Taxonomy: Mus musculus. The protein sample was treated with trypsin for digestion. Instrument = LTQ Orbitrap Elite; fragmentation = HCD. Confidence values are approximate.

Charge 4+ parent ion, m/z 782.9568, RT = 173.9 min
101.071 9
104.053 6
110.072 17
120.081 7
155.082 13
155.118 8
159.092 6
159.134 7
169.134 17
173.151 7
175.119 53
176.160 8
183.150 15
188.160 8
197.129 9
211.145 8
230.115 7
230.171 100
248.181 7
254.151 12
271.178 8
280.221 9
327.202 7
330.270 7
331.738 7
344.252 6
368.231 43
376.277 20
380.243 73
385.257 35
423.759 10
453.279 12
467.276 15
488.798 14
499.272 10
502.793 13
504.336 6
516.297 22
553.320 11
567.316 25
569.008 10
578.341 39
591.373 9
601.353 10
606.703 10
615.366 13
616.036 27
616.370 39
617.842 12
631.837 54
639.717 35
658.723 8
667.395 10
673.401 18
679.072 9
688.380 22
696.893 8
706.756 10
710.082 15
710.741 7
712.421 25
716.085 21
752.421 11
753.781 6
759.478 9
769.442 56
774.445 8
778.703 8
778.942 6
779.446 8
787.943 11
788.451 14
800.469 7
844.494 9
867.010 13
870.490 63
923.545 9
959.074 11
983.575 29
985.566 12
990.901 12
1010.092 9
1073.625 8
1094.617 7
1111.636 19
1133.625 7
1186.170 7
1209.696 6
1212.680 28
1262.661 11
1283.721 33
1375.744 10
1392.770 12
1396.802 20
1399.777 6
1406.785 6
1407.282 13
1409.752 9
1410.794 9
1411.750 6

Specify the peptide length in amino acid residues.
It has 23 residues.

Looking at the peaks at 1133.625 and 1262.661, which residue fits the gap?
The peaks are 129.036 apart, matching glutamate (E) with residue mass 129.043.

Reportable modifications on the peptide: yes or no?
The answer is yes: a TMT 6/10/11-plex tag on the N-terminus, a TMT 6/10/11-plex tag on K1 and a TMT 6/10/11-plex tag on K10.

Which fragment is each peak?
y1 +R = 175.119, y3 +PI = 385.257, y4 +M = 516.297, y5 +V = 615.366, y6 +P = 712.421, y7 +G = 769.442, y8 +T = 870.490, y9 +L = 983.575, y10 +Q = 1111.636, y11 +T = 1212.680, y12 +A = 1283.721, y13 +L = 1396.802, b3 +(tmt)-K(tmt)GD = 759.478, b3++ = 380.243, b4++ +S = 423.759, b5++ +S = 467.276, b6++ +A = 502.793, b7 +E = 1133.625, b7++ = 567.316, b8 +E = 1262.661, b8++ = 631.837, b9 +L = 1375.744, b9++ = 688.380, b10++ +K(tmt) = 867.010, b10+++ = 578.341, b11++ +L = 923.545, b11+++ = 616.036, b12++ +A = 959.074, b12+++ = 639.717, b13+++ +T = 673.401, b14++ +Q = 1073.625, b14+++ = 716.085, b15+++ +L = 753.781, b22+++ = 985.566, y2-NH3 = 271.178, y3-NH3 = 368.231, y4-NH3 = 499.272, y7-NH3 = 752.421, prec-NH3++++ = 778.703, int(GP) = 155.082, int(PV-CO) = 169.134, int(PI-CO) = 183.150, int(PV) = 197.129, int(PI) = 211.145, int(TQ) = 230.115, int(GPV) = 254.151, immonium Q = 101.071, immonium M = 104.053, intact tag = 230.171, b11+++ M+1 = 616.370

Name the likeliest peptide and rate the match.
(tmt)-K(tmt)GDSSAEELK(tmt)LATQLTGPVMPIR 0.99

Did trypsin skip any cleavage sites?
2, located after K1 and K10.

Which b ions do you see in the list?
b3, b4, b5, b6, b7, b8, b9, b10, b11, b12, b13, b14, b15 and b22.